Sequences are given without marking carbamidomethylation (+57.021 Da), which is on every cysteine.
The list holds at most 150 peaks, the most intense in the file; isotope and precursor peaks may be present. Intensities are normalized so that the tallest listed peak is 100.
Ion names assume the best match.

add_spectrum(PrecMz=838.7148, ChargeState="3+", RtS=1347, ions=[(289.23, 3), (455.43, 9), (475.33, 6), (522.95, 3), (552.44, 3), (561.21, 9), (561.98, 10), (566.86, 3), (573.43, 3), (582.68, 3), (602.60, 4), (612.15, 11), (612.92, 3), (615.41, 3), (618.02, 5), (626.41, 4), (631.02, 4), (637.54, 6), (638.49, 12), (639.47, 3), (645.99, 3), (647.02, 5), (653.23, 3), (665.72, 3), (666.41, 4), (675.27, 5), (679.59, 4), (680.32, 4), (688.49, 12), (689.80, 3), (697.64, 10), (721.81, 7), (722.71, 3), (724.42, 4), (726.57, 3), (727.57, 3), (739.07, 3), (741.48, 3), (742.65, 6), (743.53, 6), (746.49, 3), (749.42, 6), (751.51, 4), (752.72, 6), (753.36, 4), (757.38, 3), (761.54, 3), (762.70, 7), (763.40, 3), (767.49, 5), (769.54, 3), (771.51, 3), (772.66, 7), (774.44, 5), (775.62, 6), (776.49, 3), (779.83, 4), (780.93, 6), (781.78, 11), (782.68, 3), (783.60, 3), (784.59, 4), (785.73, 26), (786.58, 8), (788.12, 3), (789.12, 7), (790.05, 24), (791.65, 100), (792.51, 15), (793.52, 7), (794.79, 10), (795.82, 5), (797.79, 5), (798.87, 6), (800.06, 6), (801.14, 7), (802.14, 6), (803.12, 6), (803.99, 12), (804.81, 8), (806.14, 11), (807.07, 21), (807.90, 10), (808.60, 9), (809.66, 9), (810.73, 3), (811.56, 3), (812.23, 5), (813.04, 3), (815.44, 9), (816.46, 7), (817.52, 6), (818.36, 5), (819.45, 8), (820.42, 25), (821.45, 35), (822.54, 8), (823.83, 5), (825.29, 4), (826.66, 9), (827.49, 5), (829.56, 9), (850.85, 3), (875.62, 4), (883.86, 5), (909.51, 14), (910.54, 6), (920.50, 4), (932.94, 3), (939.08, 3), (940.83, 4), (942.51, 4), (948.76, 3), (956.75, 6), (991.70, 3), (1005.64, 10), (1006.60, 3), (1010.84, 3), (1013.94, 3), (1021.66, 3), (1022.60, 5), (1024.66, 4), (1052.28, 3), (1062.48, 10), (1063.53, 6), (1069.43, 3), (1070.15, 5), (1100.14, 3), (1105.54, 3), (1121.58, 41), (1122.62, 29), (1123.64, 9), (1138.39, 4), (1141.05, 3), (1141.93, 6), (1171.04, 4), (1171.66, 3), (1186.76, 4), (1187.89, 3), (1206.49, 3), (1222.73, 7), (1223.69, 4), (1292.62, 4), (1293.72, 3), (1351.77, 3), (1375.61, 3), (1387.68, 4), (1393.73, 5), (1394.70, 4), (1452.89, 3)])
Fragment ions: 475.33 y3, 751.51 y5, 808.60 y6, 909.51 y7, 455.43 y7++, 1121.58 y9, 1222.73 y10, 612.15 y10++, 1351.77 y11, 826.66 y14++, 1005.64 y17++, 791.65 y20+++, 815.44 y21+++, 749.42 b7, 1062.48 b10, 1292.62 b12, 1393.73 b13, 697.64 b13++, 688.49 b13-H2O++, 638.49 y4 or b12-NH3++, 910.54 y7 13C, 1063.53 b10 13C, 1122.62 y9 13C, 1223.69 y10 13C, 1293.72 b12 13C, 1394.70 b13 13C
Possible sequences:
1. AAPHQEDNQATETPDTGLYYHR: high
Molecular formula: C107H156N32O39
Monoisotopic mass: 2513.1207 Da
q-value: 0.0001

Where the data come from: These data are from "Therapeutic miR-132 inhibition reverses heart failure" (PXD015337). Organism(s): Rattus norvegicus. The sample: material: neonatal rat cardiomyocytes, membrane protein fraction. Cleaved with trypsin. Measurements were performed with Orbitrap Fusion Lumos as the instrument. The fragment scans are low resolution (about ±0.5 m/z).